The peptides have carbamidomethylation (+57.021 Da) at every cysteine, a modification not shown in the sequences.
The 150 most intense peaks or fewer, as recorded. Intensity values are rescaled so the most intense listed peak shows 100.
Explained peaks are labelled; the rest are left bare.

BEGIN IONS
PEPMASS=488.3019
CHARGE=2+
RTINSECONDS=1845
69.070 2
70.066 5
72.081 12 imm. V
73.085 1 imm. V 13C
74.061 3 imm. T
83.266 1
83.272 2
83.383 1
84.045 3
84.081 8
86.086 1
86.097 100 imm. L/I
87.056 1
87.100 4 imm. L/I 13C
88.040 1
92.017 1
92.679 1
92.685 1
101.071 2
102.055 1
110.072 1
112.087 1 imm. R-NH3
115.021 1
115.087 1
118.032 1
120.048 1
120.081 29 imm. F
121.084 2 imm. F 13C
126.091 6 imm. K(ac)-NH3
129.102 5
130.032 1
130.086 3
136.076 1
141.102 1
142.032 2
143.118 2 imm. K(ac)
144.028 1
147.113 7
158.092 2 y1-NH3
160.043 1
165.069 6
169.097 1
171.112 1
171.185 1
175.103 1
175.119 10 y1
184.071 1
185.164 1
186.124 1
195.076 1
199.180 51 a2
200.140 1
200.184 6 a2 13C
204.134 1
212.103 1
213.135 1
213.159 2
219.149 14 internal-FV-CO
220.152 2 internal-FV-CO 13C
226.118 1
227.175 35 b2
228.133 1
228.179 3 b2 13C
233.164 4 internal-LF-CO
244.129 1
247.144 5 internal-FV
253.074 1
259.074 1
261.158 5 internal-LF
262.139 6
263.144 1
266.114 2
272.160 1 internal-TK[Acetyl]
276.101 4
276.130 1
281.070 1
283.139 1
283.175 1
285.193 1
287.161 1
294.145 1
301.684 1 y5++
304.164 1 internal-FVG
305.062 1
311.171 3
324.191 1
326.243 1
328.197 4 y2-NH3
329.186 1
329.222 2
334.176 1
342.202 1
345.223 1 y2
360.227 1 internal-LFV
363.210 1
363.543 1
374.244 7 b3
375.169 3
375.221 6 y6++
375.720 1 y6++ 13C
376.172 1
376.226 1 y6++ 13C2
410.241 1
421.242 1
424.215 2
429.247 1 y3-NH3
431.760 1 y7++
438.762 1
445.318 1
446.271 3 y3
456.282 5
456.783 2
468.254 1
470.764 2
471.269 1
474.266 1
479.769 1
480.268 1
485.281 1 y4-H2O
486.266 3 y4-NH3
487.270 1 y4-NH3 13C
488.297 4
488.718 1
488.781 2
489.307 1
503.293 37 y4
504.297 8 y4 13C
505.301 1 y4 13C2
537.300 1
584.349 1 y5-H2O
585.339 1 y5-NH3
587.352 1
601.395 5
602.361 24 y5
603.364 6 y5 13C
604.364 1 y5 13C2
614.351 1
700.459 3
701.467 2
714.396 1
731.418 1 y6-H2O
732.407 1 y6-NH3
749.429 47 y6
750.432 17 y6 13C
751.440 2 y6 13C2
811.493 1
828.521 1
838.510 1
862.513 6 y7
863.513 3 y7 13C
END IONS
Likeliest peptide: ILFVGTK[Acetyl]R (90%)
Mass error: -2.1 ppm
Matched intensity: 77%
Cleavages seen: 7 of 7

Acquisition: The sample: method: data-dependent acquisition. Enzyme: trypsin. MS/MS fragmentation: HCD.